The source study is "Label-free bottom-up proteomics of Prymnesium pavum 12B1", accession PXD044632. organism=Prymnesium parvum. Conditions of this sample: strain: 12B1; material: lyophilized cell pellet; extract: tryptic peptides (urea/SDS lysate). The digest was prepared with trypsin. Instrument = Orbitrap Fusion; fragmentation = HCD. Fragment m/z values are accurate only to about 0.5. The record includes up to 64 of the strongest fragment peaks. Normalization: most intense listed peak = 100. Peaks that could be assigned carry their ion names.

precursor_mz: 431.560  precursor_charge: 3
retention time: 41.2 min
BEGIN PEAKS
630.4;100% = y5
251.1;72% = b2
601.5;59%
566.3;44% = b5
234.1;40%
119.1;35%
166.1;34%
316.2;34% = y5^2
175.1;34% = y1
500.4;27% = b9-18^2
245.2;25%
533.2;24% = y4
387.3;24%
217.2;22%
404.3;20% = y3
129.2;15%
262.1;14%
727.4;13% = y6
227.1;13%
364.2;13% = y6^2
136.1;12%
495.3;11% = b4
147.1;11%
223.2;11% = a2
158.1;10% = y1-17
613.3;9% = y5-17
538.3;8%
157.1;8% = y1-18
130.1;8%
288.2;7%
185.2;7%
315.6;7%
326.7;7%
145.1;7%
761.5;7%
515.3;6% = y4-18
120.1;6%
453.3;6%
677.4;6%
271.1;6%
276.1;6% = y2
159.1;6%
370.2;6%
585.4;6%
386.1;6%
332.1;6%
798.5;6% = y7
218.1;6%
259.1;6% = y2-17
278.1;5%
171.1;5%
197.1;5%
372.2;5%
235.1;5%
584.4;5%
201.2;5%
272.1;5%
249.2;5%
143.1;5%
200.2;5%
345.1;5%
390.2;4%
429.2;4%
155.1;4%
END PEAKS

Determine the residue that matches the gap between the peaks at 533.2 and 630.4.
Gap 97.2: proline (P), residue mass 97.1.

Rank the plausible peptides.
1. IHPFAPPEQTR	almost certain, 99%

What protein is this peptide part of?
Glycine cleavage system P protein (AB1Y20_017002, A0AB34I7M3), residues 544 to 554.